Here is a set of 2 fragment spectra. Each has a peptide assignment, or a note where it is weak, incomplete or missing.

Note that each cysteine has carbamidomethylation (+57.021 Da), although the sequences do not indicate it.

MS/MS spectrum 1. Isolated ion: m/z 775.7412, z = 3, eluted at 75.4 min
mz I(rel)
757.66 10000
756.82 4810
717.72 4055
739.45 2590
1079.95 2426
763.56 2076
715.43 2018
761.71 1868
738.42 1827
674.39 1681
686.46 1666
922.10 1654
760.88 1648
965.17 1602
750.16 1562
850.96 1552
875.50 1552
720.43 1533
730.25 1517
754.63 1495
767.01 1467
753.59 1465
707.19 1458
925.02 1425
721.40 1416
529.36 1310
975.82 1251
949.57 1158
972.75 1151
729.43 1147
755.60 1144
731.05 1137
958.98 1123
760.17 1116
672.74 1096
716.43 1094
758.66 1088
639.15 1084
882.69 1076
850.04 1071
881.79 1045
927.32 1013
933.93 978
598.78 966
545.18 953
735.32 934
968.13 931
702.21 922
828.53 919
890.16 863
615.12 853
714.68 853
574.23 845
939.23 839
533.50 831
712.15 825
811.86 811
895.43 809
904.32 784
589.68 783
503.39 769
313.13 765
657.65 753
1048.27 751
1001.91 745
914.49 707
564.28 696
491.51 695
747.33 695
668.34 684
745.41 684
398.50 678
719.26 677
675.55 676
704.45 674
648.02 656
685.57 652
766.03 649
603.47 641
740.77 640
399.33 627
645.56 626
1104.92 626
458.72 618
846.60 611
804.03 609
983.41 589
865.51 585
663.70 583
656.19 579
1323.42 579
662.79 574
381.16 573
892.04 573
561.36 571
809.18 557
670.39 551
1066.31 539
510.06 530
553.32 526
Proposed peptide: unknown

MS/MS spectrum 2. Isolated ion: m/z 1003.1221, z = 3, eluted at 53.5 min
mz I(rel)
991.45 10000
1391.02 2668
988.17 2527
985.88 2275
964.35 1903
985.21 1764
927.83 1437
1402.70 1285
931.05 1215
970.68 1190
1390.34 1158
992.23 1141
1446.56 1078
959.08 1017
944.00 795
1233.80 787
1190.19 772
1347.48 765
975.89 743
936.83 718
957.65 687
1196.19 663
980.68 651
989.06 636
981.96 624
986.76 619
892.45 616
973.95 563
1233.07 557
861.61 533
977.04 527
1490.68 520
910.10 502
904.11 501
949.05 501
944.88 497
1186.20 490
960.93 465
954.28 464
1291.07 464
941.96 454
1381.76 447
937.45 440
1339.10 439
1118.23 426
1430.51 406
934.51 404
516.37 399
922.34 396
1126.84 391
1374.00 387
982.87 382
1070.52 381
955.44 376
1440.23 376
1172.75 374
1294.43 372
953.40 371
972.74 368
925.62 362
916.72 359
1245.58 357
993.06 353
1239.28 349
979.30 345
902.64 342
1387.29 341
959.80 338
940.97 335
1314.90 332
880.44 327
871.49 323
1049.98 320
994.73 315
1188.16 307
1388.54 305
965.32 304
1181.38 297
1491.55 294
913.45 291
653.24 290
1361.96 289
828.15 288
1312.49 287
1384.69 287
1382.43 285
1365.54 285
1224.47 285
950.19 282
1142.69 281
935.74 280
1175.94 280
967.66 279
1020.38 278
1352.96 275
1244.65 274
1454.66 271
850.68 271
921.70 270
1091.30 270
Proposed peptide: GGEQAIKEGGAGGGFGSPMDIFDMFFGGGGR at M+1 (0.30)
Interpreted peaks:
| m/z | ion |
|---|---|
| 1446.56 | y29^2+ |
| 959.08 | b21^2+ |

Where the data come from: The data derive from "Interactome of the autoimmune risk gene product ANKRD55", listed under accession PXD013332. Species sampled: Homo sapiens. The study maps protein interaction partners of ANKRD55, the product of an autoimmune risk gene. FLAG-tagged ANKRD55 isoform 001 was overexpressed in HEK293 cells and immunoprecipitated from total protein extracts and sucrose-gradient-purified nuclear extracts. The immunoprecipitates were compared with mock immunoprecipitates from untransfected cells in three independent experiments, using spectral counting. Protein digestion was performed with trypsin. Fragmentation technique: CID. Fragment m/z values are accurate only to about 0.5.